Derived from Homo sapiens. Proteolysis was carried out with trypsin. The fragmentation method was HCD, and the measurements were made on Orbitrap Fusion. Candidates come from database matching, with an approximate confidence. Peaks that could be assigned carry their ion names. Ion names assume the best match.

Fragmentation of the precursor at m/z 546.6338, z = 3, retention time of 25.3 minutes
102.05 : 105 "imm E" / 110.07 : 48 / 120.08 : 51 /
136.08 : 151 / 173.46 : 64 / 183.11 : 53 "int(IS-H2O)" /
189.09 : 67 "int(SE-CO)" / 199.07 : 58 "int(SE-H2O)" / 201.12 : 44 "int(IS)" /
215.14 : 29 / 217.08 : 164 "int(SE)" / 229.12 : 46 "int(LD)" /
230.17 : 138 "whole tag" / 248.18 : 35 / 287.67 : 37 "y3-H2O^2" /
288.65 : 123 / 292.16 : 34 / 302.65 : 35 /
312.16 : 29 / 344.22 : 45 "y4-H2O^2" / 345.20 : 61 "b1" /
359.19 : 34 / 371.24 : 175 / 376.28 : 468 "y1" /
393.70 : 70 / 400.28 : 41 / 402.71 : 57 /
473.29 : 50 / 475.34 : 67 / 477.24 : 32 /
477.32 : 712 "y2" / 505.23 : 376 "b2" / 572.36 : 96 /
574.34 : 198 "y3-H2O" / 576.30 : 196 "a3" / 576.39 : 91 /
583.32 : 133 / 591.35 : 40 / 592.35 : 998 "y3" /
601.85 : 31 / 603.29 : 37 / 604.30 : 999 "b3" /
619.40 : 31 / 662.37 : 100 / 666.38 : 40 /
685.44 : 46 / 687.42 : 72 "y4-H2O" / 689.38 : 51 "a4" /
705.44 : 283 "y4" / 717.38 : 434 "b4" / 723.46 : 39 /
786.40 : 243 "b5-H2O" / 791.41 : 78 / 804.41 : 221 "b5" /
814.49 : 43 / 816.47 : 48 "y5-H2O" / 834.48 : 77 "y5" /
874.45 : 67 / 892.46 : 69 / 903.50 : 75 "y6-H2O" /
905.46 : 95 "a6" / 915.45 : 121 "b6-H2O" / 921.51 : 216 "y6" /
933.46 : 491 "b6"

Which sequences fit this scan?
(tmt)-DC(cam)VISELDTK(tmt) (99%)
Likely interfering peptide: (tmt)-AVFDETYPDPVR, 3+, precursor 546.62. Ions: y3 371.24, b2 400.28, y5 583.32, b4 662.37, b5 791.41, b6 892.46